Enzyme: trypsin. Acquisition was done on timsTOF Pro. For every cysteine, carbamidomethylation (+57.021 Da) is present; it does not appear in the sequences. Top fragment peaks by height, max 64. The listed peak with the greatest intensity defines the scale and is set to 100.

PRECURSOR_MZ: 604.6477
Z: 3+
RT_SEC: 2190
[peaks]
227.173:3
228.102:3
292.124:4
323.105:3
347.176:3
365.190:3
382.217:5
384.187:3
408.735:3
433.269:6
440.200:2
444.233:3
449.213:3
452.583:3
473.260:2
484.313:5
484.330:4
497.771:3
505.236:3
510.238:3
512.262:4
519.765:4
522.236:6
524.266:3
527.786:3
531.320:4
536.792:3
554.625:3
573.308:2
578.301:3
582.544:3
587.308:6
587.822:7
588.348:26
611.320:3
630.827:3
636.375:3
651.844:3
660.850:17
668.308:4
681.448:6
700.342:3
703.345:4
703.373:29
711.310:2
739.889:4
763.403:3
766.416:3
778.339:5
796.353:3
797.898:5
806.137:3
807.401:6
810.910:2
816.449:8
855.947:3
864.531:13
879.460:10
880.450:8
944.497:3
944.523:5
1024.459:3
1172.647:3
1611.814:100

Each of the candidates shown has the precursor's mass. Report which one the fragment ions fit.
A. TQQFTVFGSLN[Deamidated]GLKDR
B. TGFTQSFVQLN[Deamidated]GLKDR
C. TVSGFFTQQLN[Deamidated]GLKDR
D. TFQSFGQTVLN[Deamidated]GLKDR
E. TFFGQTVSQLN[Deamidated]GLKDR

Answer: C

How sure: 0.99
Peak identities:
  531.32 y4
  588.35 y5 +G
  703.37 y6 +N[Deamidated]
  816.45 y7 +L
  408.74 y7(2+)
  944.52 y8 +Q
  536.79 y9(2+) +Q
  587.31 y10(2+) +T
  660.85 y11(2+) +F
  1611.81 y14 +SGF
  855.95 y15(2+) +V
  527.79 y9-H2O(2+)
  578.30 y10-H2O(2+)
  651.84 y11-H2O(2+)
  797.90 y14-NH3(2+)
  810.91 b15-NH3(2+)